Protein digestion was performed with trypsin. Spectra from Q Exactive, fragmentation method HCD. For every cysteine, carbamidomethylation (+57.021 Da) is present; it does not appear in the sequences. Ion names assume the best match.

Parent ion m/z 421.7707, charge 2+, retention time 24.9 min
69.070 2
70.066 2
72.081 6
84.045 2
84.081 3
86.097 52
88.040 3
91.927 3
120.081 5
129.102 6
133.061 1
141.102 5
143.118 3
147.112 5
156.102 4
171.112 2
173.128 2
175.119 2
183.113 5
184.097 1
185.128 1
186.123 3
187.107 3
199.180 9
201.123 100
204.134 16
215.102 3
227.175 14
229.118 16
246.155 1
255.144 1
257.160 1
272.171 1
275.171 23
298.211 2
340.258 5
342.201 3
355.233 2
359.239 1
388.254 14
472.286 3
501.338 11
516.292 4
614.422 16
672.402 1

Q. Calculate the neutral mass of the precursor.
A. (m/z − 1.00728) × 2 = 841.527 Da.

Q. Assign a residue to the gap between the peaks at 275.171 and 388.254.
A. Measured gap 113.083 versus residue mass 113.084: a match to leucine or isoleucine (L/I).

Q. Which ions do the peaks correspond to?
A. 147.112 = y1+; 204.134 = y2+; 275.171 = y3+; 388.254 = y4+; 501.338 = y5+; 614.422 = y6+; 229.118 = b2+; 342.201 = b3+; 129.102 = y1-H2O+; 186.123 = y2-H2O+; 187.107 = y2-NH3+; 257.160 = y3-H2O+; 88.040 = a1+; 201.123 = a2+; 185.128 = LA internal; 199.180 = II-CO internal; 227.175 = II internal; 298.211 = LLA internal; 340.258 = IIL internal; 355.233 = LLAG internal; 84.081 = K-NH3 immonium; 86.097 = L/I immonium

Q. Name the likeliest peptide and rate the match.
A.
#1 DIILLAGK (confidence 99%)

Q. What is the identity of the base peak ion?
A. Ion a2+ is the peak at m/z 201.123: the first 2 residues (DI), charge 1+, minus CO.

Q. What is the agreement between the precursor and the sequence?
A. The expected m/z is 421.7709, making the error -0.5 ppm.

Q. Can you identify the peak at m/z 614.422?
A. For m/z 614.422, the assignment is y6+: the last 6 residues (ILLAGK), charge 1+.